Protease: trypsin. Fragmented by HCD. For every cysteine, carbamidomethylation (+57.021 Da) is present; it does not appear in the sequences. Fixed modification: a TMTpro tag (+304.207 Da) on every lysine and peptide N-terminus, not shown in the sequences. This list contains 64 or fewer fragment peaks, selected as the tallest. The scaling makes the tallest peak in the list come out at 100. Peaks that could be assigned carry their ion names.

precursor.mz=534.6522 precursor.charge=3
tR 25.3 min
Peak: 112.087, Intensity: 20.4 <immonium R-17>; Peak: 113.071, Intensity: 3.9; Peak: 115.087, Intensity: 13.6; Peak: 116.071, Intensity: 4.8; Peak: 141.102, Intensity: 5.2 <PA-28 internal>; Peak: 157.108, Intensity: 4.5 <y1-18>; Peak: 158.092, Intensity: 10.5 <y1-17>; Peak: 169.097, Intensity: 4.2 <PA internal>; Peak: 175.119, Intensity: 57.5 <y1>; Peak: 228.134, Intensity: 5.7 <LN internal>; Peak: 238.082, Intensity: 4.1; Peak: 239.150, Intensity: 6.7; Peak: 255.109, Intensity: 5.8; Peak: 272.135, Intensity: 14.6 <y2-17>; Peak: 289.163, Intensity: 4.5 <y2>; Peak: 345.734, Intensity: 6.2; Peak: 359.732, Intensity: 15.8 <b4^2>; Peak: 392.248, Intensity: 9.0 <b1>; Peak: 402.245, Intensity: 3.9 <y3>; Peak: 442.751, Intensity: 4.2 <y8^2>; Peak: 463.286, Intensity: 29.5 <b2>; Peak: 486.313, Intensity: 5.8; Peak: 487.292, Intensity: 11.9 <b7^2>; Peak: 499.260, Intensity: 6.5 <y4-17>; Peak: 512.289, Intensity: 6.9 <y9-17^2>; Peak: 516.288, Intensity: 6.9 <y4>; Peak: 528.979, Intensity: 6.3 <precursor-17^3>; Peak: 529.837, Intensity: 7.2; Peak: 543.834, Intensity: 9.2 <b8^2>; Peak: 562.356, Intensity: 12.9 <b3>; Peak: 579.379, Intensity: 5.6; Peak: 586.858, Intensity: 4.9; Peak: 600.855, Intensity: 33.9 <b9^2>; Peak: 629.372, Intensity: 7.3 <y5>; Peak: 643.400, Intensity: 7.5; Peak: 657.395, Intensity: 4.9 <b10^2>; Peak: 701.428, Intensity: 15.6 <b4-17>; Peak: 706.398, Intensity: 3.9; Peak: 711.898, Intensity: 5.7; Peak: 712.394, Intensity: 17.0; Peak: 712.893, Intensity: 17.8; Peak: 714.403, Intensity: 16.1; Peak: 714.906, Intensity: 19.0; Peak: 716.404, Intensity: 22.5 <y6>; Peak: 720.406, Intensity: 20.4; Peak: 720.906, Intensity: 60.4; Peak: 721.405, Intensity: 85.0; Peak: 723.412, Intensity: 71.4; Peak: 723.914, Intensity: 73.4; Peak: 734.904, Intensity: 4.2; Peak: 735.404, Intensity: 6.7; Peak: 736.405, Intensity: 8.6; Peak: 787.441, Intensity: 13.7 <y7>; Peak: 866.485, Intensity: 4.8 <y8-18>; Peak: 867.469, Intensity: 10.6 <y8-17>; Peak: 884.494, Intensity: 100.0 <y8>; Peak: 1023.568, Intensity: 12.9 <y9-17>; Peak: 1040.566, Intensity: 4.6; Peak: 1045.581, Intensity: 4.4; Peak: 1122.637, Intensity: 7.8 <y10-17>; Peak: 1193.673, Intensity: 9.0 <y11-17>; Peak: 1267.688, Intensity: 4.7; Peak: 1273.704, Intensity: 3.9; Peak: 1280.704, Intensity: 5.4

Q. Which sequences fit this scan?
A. SAVRPASLNLNR (secure)

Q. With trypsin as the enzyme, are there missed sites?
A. None.

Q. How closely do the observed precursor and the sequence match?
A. The calculated m/z comes out at 534.6517, for an error of +0.9 ppm.